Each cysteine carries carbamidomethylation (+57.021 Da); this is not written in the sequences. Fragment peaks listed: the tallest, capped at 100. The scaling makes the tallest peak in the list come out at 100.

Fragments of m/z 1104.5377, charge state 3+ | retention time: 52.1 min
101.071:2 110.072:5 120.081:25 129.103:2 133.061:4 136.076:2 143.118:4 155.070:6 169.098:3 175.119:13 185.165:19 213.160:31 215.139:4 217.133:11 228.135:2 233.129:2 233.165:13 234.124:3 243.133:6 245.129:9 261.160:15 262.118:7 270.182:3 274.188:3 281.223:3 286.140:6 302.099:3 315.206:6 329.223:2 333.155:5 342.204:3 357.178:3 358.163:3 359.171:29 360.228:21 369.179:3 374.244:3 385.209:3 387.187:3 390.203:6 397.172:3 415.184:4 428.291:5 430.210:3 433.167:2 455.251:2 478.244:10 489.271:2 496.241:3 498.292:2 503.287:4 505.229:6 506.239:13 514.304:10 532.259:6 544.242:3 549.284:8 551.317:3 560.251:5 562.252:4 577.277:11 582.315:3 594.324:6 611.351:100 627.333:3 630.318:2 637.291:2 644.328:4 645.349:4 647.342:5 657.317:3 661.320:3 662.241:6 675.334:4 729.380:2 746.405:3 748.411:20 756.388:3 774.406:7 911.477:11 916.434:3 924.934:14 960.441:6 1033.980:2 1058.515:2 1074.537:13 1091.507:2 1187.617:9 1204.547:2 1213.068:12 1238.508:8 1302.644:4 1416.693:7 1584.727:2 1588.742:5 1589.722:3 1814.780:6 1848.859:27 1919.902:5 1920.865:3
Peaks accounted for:
y1: 175.12
y4: 514.30
y5: 611.35
y6: 748.41
y7: 911.48
y8: 1074.54
y9: 1187.62
y10: 1302.64
y11: 1416.69
y13: 1588.74
y15: 1848.86
y15^2: 924.93
y16: 1919.90
y16^2: 960.44
y17^2: 1033.98
y20^2: 1213.07
b2: 213.16
b3: 360.23
b7: 774.41
y20-NH3^2: 1204.55
b7-H2O: 756.39
a2: 185.17
a7: 746.41
AP internal: 169.10
LE-CO internal: 215.14
PF-CO internal: 217.13
LF-CO internal: 233.17
FN-CO internal: 234.12
LE internal: 243.13
PF internal: 245.13
LF internal: 261.16
FN internal: 262.12
DGI internal: 286.14
EDG internal: 302.10
NFA internal: 333.16
LED internal: 358.16
PFN internal: 359.17
LFL internal: 374.24
FLE internal: 390.20
LEDG internal: 415.18
NFAP internal: 430.21
LFLE internal: 503.29
FLED internal: 505.23
PFNF internal: 506.24
IYYH internal: 577.28
PYGDND internal: 662.24
H immonium: 110.07
F immonium: 120.08
Y immonium: 136.08
Candidate peptides:
1) VLFLEDGIPFNFAPYGDNDIYYHPPIER (confidence 90%)
2) VLFLEDGLPFNFAPYGDNDIYYHPPIER (confidence 5%)
PTMs: none | Molecular formula: C158H219N35O44 | Error: -1.9 ppm | Observed mass: 3310.591 Da | Residues whose order the peaks leave open: V1-L2, L4-G7, P9-N11, P14-Y15, G16-D17, P25-E27

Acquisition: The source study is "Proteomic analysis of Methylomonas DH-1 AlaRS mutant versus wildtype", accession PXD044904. Sampled organism(s): Methylomonas sp. Sample details: strain: DH-1; material: cells; medium: nitrate mineral salts medium with 20% methane. The proteins had been digested by trypsin. Fragmentation was carried out by HCD, with Q Exactive Plus as the instrument.